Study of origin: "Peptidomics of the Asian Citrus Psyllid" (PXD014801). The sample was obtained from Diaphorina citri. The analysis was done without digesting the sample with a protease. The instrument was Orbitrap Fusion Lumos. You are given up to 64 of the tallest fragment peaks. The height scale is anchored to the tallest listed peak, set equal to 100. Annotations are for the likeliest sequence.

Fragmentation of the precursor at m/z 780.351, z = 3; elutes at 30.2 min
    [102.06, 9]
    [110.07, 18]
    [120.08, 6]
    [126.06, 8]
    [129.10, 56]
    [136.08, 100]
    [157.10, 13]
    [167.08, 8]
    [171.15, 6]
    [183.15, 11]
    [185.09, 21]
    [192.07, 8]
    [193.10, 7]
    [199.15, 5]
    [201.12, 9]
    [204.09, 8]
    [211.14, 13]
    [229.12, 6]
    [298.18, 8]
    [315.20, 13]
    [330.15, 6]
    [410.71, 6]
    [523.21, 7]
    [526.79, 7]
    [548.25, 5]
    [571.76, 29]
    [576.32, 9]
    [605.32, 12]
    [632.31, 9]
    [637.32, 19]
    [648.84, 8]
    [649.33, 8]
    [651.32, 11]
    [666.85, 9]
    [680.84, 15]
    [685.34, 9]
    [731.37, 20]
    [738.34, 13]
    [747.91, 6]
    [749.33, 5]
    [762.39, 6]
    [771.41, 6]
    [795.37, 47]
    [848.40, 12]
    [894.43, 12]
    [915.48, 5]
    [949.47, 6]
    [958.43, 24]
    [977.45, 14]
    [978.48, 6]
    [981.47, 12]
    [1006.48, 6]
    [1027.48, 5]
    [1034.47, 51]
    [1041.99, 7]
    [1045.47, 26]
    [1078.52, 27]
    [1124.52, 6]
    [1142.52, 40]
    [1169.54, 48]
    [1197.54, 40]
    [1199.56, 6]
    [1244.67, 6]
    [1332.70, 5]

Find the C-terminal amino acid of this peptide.
M (methionine).

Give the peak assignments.
102.06: imm. E
136.08: imm. Y
157.10: int PS-CO
167.08: int PS-H2O
185.09: int PS
571.76: y10²⁺
651.32: y5
685.34: b6
731.37: y7-CH4SO
738.34: y6
795.37: y7
848.40: b7
894.43: y8-CH4SO
958.43: y8
977.45: b8
1034.47: b9
1045.47: y9
1078.52: y10-CH4SO
1124.52: y10-H2O
1142.52: y10
1169.54: a10
1197.54: b10

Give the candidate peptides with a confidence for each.
VWRDGAYEGYPSYGSSERLM[Oxidation] - 0.99

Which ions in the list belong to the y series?
y5, y6, y7, y8, y9 and y10.

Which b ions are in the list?
b6, b7, b8, b9 and b10.

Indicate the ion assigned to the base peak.
Ion imm. Y is the peak at m/z 136.08: the immonium ion of tyrosine.